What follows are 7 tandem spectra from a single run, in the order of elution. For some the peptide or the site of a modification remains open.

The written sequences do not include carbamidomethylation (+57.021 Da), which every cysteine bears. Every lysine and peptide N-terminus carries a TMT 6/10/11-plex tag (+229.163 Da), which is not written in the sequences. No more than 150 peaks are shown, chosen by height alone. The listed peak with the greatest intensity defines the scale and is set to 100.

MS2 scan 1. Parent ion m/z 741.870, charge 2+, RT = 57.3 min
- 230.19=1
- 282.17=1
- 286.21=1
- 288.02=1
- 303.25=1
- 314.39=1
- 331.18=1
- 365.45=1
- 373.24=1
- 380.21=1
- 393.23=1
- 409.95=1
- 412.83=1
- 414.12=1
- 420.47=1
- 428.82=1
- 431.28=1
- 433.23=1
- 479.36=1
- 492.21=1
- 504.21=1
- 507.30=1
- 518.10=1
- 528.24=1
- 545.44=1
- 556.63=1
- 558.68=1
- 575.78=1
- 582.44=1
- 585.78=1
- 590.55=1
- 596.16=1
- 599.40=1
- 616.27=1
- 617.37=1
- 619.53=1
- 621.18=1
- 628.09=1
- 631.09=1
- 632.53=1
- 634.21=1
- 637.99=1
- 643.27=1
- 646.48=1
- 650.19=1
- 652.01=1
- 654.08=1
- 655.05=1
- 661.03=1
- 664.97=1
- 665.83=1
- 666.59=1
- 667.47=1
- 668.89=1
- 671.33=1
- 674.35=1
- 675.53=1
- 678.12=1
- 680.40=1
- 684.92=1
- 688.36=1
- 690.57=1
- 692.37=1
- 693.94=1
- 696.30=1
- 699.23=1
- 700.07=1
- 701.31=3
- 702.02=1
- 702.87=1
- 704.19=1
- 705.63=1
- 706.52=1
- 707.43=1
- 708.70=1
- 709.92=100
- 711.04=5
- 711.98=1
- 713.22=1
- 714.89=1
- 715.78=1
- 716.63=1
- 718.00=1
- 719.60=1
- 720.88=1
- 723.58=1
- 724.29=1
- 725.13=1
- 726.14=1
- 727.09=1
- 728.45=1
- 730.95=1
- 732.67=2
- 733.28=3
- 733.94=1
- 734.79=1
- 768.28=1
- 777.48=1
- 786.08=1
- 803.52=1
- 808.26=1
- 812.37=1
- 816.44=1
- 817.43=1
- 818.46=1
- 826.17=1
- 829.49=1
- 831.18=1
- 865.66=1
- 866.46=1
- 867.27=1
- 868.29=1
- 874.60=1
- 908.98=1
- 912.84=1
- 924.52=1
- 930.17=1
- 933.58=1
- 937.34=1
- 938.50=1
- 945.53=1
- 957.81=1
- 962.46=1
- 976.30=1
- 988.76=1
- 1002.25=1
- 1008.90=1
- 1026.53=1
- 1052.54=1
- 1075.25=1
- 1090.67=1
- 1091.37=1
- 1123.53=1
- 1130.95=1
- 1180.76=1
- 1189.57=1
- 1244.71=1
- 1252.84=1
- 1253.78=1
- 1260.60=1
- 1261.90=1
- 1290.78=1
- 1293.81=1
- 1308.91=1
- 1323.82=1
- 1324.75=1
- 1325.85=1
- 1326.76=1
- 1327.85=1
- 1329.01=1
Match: YNM(+15.99)NVANQQR (0.60)
Annotation:
mz,ion
732.67,prec-H2O++

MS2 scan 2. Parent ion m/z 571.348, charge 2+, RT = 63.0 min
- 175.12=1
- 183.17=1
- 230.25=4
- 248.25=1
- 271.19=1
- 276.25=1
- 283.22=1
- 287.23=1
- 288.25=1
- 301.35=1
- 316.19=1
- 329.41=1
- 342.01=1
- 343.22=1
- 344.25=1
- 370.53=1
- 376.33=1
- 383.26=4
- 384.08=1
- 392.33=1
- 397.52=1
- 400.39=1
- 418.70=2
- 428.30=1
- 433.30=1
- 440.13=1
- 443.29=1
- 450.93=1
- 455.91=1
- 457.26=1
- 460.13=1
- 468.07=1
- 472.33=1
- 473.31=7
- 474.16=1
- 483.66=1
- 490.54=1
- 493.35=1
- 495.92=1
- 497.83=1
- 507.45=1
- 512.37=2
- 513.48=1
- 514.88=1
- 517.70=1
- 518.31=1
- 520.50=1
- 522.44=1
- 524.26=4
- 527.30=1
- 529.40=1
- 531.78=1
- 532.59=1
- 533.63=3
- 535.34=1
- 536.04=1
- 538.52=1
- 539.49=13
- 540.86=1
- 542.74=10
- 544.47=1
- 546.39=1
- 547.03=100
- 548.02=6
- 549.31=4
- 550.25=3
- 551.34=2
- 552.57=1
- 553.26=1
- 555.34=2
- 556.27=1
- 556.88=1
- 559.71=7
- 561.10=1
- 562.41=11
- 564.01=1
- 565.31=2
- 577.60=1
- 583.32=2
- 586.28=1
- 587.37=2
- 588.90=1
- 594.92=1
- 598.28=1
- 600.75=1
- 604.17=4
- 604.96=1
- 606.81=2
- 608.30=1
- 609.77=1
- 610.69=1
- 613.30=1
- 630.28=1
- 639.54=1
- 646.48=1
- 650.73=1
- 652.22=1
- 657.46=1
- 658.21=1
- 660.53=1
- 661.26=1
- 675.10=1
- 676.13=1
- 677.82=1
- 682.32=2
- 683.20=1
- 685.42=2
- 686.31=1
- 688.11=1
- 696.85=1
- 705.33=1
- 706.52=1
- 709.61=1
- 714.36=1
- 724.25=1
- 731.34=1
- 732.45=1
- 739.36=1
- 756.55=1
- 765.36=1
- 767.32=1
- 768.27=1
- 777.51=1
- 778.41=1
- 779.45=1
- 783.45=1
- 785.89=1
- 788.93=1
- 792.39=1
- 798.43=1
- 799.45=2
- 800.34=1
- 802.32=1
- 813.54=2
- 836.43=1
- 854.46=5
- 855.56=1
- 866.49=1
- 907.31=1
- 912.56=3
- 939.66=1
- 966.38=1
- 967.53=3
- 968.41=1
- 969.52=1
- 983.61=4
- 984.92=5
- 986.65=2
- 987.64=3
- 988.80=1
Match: GGPAAVTAIR (0.90)
Annotation:
mz,ion
512.37,b4
513.48,b4 isotope
562.41,prec-H2O++
583.32,b5
682.32,b6
683.20,b6 isotope
854.46,b8
855.56,b8 isotope
967.53,b9
968.41,b9 isotope

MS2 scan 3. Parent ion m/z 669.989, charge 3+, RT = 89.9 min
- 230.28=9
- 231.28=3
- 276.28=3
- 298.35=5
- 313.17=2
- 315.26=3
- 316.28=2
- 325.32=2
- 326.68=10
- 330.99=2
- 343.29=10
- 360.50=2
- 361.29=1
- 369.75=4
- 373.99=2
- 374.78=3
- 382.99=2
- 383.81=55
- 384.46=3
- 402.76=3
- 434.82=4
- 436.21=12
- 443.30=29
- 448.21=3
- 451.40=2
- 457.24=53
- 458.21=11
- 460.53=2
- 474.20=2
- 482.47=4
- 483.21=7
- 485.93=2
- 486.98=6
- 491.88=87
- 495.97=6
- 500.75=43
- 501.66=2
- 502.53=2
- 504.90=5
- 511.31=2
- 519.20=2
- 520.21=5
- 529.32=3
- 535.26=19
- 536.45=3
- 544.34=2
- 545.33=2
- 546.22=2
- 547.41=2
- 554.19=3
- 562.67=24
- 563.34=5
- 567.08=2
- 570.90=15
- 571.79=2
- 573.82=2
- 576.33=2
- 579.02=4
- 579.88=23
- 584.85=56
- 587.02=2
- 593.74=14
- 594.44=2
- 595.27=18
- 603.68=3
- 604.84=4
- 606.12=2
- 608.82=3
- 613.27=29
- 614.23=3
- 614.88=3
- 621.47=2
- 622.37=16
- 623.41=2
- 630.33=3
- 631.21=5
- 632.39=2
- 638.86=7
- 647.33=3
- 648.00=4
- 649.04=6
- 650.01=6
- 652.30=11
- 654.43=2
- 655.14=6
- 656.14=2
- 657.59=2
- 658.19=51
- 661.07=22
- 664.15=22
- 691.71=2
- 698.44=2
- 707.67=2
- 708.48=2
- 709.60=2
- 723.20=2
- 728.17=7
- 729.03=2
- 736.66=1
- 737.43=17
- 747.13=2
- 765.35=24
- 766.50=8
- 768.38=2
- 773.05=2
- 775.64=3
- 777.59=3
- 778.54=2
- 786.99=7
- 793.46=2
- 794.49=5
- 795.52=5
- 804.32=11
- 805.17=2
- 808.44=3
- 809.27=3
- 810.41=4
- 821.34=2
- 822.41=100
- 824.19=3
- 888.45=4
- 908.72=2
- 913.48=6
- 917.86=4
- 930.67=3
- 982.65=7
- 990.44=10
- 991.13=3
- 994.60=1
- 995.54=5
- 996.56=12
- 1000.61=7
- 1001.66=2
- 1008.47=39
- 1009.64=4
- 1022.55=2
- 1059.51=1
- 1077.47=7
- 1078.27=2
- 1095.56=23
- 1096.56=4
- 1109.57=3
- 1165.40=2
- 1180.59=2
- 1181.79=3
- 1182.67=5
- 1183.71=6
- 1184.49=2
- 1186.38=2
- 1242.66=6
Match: LDHGNFSWGTEVCTR (0.99)
Annotation:
mz,ion
315.26,a1
326.68,b4++
343.29,b1
383.81,b5++
436.21,y3
457.24,b6++
491.88,b7-H2O++
500.75,b7++
535.26,y4
536.45,y4 isotope
584.85,b8-H2O++
593.74,b8++
595.27,b3
652.30,b4
737.43,b11++
765.35,y6
804.32,y7-H2O
805.17,y7-H2O isotope
822.41,y7
913.48,b6
990.44,y8-H2O
1008.47,y8
1009.64,y8 isotope
1095.56,y9
1096.56,y9 isotope

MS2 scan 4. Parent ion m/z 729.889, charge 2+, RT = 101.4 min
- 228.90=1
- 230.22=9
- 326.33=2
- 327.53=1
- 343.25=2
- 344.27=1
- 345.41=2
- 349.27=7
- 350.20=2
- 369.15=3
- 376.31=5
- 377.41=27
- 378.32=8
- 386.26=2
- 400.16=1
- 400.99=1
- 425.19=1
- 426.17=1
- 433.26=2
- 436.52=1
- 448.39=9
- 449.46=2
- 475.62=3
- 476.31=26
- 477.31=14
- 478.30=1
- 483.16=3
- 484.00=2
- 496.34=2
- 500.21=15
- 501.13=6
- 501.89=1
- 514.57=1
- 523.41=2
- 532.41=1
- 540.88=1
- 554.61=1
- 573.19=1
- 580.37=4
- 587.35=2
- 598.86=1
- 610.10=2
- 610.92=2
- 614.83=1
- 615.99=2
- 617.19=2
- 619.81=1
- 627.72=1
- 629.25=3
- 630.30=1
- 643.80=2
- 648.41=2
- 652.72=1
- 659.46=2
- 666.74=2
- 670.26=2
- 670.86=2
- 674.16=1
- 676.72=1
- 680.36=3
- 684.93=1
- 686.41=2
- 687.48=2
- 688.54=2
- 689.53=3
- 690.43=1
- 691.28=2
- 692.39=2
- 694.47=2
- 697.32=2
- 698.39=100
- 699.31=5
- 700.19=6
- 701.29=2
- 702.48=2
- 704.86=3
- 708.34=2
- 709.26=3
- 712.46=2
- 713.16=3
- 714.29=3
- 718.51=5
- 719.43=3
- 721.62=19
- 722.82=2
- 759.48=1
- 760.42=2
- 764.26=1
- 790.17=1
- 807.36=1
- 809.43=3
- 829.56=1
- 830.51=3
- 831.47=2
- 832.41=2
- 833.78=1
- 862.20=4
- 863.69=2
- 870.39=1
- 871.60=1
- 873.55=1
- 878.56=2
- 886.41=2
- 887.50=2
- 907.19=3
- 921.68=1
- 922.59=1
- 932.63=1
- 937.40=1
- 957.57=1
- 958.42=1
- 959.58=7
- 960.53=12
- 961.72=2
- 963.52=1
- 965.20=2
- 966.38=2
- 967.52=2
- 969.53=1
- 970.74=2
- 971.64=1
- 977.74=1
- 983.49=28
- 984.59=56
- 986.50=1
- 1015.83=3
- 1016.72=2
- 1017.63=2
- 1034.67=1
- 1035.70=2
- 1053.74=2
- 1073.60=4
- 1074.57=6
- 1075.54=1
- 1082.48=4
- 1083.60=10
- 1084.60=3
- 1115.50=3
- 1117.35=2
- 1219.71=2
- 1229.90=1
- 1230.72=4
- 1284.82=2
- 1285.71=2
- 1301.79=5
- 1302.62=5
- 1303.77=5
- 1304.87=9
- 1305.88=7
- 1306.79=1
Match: FVPWAENPNR (0.99)
Annotation:
mz,ion
349.27,a1
369.15,y3-NH3
377.41,b1
378.32,b1 isotope
448.39,a2
476.31,b2
500.21,y4
501.13,y4 isotope
629.25,y5
630.30,y5 isotope
830.51,b5
886.41,y7
959.58,b6
983.49,y8
1073.60,b7
1082.48,y9

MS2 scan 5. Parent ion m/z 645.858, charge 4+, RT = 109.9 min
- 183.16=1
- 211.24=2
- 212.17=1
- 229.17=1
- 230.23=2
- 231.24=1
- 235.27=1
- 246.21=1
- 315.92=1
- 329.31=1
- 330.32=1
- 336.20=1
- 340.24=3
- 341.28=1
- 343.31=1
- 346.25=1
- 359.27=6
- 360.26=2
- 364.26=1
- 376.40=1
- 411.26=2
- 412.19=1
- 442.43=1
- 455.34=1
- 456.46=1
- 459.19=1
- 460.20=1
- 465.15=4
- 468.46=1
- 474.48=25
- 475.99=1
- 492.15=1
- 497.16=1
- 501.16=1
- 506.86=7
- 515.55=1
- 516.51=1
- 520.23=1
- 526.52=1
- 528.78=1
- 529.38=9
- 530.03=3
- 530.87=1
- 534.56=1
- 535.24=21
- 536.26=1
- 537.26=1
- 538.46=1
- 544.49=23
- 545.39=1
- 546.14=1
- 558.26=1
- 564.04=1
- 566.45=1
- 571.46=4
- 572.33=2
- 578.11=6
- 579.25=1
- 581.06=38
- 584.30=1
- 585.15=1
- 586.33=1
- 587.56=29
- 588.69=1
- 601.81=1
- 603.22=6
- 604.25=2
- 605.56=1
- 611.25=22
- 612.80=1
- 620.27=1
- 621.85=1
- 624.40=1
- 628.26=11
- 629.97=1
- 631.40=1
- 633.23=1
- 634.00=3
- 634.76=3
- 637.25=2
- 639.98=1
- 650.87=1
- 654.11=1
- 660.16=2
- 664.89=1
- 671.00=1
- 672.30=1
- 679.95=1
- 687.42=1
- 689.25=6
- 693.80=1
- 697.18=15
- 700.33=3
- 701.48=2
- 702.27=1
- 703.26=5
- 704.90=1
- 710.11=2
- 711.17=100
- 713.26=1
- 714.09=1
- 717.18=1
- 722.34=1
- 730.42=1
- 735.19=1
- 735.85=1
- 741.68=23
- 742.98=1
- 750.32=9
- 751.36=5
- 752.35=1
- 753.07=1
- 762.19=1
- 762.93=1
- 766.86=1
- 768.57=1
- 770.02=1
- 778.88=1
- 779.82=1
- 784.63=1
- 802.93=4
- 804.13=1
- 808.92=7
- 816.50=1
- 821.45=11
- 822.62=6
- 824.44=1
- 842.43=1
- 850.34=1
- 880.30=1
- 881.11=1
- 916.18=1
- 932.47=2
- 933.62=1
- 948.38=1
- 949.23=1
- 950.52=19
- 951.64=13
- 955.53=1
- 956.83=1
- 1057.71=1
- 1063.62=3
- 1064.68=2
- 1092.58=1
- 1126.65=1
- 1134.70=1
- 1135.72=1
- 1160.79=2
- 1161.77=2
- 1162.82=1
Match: VLEEKPEHPLEAFEDIAR (0.99)
Annotation:
mz,ion
359.27,y3
360.26,y3 isotope
411.26,y7++
474.48,y4
529.38,b5++
544.49,b10+++
571.46,b3
572.33,b3 isotope
578.11,b6++
581.06,y10++
587.56,b11+++
603.22,y5
604.25,y5 isotope
611.25,b12+++
700.33,b4
711.17,b8++
741.68,b15+++
750.32,y6
751.36,y6 isotope
821.45,y7
822.62,y7 isotope
950.52,y8
951.64,y8 isotope
1063.62,y9
1064.68,y9 isotope
1160.79,y10
1161.77,y10 isotope

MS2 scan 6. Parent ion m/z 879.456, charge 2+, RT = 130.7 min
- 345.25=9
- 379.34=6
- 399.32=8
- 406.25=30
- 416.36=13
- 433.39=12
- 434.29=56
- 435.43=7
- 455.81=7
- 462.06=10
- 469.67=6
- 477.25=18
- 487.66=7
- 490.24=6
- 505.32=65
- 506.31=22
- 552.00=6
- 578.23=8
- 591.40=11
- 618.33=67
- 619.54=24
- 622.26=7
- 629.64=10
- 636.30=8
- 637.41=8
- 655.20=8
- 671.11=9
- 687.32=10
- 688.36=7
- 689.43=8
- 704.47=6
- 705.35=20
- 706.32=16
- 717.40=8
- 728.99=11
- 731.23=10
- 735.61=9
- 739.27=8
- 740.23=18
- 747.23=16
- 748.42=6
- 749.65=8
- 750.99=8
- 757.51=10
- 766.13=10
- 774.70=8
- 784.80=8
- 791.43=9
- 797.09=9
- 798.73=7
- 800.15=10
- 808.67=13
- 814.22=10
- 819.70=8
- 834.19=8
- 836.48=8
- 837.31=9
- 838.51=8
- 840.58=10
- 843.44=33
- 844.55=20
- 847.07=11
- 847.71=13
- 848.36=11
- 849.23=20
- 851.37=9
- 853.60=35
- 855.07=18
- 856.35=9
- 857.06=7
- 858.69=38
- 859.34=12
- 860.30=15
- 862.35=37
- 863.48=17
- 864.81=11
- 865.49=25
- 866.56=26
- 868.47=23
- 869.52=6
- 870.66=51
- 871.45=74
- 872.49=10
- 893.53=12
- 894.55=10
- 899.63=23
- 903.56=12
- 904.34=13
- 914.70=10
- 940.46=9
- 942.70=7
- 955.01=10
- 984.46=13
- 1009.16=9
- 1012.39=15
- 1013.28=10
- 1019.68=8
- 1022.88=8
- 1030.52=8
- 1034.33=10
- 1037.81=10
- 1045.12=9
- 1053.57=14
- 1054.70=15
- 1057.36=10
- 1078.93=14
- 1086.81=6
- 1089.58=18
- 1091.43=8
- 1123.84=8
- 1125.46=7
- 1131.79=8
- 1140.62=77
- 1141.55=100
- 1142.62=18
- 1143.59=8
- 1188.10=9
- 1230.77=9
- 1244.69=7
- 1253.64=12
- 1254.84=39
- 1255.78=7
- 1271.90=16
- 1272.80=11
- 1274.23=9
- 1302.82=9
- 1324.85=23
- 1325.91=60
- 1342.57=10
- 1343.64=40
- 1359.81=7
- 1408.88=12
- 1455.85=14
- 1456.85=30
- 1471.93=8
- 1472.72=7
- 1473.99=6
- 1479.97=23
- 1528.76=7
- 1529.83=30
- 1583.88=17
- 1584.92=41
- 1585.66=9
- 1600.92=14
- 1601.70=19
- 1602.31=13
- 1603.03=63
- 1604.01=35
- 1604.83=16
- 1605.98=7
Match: GFALSCFQMALQR (0.99)
Annotation:
mz,ion
406.25,a2
416.36,y3 or b2-H2O
434.29,b2
435.43,b2 isotope
477.25,a3
505.32,b3
506.31,b3 isotope
618.33,y5
705.35,b5
865.49,b6
870.66,prec-H2O++
893.53,y7
1053.57,y8
1140.62,y9 or b8
1253.64,y10 or b9-H2O
1455.85,b11
1583.88,b12

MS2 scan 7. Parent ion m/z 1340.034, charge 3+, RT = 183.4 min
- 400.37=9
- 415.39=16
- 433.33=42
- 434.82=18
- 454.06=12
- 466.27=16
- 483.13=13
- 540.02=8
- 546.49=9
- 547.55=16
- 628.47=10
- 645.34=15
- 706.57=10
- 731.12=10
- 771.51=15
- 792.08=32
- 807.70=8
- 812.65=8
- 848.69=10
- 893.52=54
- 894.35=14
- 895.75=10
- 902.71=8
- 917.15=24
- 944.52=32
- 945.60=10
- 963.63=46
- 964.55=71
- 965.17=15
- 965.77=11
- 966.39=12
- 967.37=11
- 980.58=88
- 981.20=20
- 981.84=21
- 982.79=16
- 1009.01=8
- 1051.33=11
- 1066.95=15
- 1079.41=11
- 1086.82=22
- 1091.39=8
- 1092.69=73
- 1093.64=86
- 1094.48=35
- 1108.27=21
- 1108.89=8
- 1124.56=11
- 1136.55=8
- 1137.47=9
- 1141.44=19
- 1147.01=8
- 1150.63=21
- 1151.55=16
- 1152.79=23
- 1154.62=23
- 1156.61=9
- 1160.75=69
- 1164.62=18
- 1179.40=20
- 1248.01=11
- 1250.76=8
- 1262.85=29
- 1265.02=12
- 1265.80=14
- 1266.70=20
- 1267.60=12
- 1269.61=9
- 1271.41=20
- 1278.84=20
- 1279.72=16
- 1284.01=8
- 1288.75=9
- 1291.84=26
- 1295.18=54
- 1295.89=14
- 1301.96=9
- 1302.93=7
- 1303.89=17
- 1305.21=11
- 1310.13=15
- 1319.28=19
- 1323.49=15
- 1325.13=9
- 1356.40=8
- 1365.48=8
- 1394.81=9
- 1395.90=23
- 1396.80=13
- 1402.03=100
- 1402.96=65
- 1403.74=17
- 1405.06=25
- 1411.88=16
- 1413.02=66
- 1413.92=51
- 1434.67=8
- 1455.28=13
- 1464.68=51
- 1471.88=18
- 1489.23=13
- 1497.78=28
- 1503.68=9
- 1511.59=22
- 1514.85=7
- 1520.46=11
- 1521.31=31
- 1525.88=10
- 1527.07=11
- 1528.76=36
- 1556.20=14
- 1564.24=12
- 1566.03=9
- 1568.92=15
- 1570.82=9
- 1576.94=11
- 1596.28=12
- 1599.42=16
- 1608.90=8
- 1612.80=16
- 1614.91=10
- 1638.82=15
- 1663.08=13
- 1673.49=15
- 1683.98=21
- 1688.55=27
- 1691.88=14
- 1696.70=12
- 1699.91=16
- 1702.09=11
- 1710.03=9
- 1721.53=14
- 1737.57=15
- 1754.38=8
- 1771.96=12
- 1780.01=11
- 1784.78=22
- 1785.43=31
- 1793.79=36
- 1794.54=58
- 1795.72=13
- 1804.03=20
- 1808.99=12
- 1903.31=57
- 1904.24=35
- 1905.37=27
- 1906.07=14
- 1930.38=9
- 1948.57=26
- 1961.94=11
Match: GILDYTAEPIVSSDIVGCQASSIFDGLSTM(+15.99)VIGK (0.99)
Annotation:
mz,ion
400.37,b2
415.39,y2-H2O
433.33,y2
546.49,y3
628.47,b4
645.34,y4
893.52,y6
894.35,y6 isotope
902.71,b15++
963.63,b7
980.58,y7
1092.69,b8
1093.64,y8
1094.48,y8 isotope
1108.27,y19++
1124.56,b19++
1150.63,y9
1151.55,y9 isotope
1164.62,y20++
1265.80,y10 or y22++
1303.89,b23++
1394.81,y11-H2O
1402.03,b11
1402.96,b11 isotope
1413.02,y11
1413.92,y11 isotope
1434.67,b25++
1525.88,y12
1527.07,y12 isotope
1528.76,y27++
1612.80,y13
1699.91,y14
1793.79,b32++
1804.03,b15
1903.31,b16
1904.24,b16 isotope

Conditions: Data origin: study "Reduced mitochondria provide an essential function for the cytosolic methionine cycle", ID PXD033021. The sample was obtained from Paratrimastix pyriformis. Conditions of this sample: material: cells; tmt channels: differential centrifugation subcellular fractions (LOPIT). The protease used was trypsin. For these measurements the instrument was Orbitrap Fusion and fragmentation was done by CID. The fragment scans are low resolution (about ±0.5 m/z).